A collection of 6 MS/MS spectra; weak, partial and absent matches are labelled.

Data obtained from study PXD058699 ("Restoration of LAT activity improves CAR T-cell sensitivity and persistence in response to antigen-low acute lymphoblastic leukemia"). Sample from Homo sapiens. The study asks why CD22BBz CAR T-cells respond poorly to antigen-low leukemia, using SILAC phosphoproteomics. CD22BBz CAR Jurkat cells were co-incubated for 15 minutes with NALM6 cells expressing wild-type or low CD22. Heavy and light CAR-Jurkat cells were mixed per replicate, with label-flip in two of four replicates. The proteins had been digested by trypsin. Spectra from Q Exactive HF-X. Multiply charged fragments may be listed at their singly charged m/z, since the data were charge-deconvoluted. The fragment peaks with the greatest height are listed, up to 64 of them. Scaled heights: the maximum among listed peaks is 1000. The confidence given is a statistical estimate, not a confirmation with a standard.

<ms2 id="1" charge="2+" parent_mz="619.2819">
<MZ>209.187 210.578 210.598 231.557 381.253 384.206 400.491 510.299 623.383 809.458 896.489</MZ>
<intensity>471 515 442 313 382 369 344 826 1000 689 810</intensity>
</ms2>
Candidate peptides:
1. S[Phospho]SSSWIESLR[Label:13C(6)] (0.40)
2. SS[Phospho]SSWIESLR[Label:13C(6)] (0.40)
3. SSS[Phospho]SWIESLR[Label:13C(6)] (0.15)
Protein's organism: Homo sapiens
Fragment annotation, taking the likeliest candidate:
381.25: y3
510.30: y4
623.38: y5
809.46: y6
896.49: y7

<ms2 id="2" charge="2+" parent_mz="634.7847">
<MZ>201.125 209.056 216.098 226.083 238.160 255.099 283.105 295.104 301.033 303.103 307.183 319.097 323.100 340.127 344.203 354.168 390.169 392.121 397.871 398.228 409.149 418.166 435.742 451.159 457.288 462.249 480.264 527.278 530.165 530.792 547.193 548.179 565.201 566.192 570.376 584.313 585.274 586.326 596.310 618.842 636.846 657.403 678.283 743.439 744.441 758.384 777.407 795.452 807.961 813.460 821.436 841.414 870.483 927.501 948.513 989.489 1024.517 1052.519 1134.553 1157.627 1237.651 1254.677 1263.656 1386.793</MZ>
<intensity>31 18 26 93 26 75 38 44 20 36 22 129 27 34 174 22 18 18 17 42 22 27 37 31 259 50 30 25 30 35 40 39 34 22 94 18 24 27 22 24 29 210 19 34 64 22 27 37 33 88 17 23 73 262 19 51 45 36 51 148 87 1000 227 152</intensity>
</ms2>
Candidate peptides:
1. ENGGS[Phospho]SSILYR[Label:13C(6)] (0.98)
Chemical formula: C43[13C]6H80N15O22P
Calculated monoisotopic mass: 1267.5541 Da
Protein's organism: Homo sapiens
Fragment annotation:
344.20: y2
457.29: y3
570.38: y4
657.40: y5
744.44: y6
813.46: y7-98
870.48: y8-98
435.74: y8-98^2
927.50: y9-98
226.08: b2-18
283.11: b3-18
340.13: b4-18
216.10: a2

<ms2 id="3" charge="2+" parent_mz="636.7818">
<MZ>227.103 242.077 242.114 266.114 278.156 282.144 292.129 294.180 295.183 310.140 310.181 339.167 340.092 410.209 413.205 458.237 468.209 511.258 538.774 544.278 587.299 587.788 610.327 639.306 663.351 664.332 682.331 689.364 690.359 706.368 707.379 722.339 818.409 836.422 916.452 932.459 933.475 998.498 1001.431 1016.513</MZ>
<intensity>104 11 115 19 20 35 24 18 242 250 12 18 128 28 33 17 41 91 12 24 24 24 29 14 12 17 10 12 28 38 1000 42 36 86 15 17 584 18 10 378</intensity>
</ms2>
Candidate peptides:
1. SAT[Phospho]PEPVTDNR[Label:13C(6)] (0.95)
Chemical formula: C42[13C]6H80N15O23P
Calculated monoisotopic mass: 1271.5490 Da
Protein's organism: Homo sapiens
Fragment annotation:
295.18: y2
410.21: y3
511.26: y4
610.33: y5
707.38: y6
836.42: y7
933.48: y8
340.09: b3
278.16: y2-17
689.36: y6-18
690.36: y6-17
818.41: y7-18
916.45: y8-17
458.24: y8-18^2
1016.51: y9-98
544.28: y10-98^2
242.11: b3-98
339.17: b4-98
468.21: b5-98
664.33: b7-98
227.10: internal-PE
413.21: internal-PVTD

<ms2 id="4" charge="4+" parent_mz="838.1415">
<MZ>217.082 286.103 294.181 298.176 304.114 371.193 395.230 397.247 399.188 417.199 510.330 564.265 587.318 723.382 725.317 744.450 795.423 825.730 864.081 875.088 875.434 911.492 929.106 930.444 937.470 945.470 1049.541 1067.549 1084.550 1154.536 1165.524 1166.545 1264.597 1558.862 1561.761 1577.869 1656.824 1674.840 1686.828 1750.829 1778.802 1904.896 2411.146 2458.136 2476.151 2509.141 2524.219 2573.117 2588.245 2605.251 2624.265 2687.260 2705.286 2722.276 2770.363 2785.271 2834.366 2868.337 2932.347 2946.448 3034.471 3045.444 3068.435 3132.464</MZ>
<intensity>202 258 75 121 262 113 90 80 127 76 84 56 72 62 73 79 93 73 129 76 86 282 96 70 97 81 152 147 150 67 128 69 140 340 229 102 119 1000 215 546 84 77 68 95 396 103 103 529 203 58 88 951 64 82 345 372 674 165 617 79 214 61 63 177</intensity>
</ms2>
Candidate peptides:
1. TDSLFVLPSRDDAT[Phospho]PVRDEPM[Oxidation]DAESITFK isolated at M+1 (0.75)
2. TDSLFVLPS[Phospho]RDDATPVRDEPM[Oxidation]DAESITFK isolated at M+1 (0.15)
Protein's organism: Homo sapiens
Fragment annotation, taking the likeliest candidate:
294.18: y2
395.23: y3
298.18: y5^2
795.42: y7
1154.54: y10
1750.83: y15
2573.12: y22
2785.27: y24
929.11: y24^3
2932.35: y25
3045.44: y26
3132.46: y27
217.08: b2
304.11: b3
417.20: b4
564.27: b5
1686.83: y15-64
1904.90: y17-98
2588.25: y23-98
2834.37: y25-98
2868.34: y25-64
3034.47: y27-98
286.10: b3-18
399.19: b4-18
397.25: internal-VLPS

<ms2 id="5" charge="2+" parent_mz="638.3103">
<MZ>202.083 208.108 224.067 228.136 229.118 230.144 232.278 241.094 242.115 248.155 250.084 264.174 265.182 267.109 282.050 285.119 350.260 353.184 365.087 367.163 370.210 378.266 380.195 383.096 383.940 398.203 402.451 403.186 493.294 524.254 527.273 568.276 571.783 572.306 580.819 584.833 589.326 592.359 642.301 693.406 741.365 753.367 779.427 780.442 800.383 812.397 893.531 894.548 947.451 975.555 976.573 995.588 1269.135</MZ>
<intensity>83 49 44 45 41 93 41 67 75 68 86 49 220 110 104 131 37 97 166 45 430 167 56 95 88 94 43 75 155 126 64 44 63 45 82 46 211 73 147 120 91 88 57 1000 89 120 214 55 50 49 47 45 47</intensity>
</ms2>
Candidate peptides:
1. S[Phospho]NTISTVDLNK[Label:2H(4)] (0.80)
2. SNT[Phospho]ISTVDLNK[Label:2H(4)] (0.20)
Protein's organism: Homo sapiens
Fragment annotation, taking the likeliest candidate:
265.18: y2
378.27: y3
493.29: y4
592.36: y5
693.41: y6
780.44: y7
893.53: y8
282.05: b2
383.10: b3
248.16: y2-17
976.57: y9-18
285.12: b3-98
365.09: b3-18
398.20: b4-98
800.38: b8-98
589.33: precursor-98^2
228.14: internal-LN
229.12: internal-DL
403.19: internal-STVD

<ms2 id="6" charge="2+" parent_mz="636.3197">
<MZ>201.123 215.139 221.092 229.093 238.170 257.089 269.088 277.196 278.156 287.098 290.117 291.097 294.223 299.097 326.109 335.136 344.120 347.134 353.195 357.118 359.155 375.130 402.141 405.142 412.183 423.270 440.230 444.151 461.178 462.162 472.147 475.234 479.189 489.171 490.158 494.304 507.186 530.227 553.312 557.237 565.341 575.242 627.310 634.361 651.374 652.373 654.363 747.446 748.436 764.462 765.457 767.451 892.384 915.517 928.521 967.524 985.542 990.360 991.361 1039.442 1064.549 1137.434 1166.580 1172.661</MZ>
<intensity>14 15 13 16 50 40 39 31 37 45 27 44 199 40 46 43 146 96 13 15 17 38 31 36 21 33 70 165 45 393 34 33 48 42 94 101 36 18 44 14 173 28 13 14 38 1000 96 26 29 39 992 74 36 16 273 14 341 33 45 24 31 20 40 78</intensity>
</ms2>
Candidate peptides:
1. DGNGYISAAELR[Label:13C(6)] (0.99)
Chemical formula: C47[13C]6H84N16O20
Calculated monoisotopic mass: 1270.6249 Da
Protein's organism: Homo sapiens
Fragment annotation:
294.22: y2
423.27: y3
494.30: y4
565.34: y5
652.37: y6
765.46: y7
928.52: y8
985.54: y9
287.10: b3
344.12: b4
507.19: b5
277.20: y2-17
634.36: y6-18
747.45: y7-18
748.44: y7-17
967.52: y9-18
269.09: b3-18
326.11: b4-18
489.17: b5-18
490.16: b5-17
479.19: a5
627.31: precursor-18^2
201.12: internal-IS
221.09: internal-GY
229.09: internal-GNG
335.14: internal-NGY
359.16: internal-SAAE